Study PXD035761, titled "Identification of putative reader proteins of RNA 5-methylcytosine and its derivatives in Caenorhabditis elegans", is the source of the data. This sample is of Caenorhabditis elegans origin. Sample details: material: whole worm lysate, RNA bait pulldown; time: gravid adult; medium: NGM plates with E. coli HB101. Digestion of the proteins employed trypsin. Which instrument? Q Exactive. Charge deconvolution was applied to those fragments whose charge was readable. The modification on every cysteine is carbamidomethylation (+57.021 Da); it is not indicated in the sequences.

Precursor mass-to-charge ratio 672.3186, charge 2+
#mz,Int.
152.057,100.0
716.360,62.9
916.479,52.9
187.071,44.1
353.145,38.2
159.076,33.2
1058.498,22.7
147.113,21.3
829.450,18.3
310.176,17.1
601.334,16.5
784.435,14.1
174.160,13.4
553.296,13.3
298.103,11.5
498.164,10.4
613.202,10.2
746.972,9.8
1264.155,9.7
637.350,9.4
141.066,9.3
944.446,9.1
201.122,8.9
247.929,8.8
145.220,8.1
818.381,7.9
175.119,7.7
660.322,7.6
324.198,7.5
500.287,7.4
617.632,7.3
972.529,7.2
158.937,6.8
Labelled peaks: 187.071 b2 | 159.076 a2 | 1058.498 y8 | 147.113 y1 | 310.176 y5-H2O 2+ | 784.435 y6 | 637.350 y5 | 944.446 y7
Proposed peptide: GEVNCFTEIFK
Posterior probability: 99%
Precursor error: -0.1 ppm; Intensity explained: 27%; Bonds covered: 6 of 10; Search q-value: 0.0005; Source protein: Amidase domain-containing protein (CELE_Y53F4B.18, Q9NAB7); Protein positions: 388-398; Organism: Caenorhabditis elegans; Observed mass: 1342.623 Da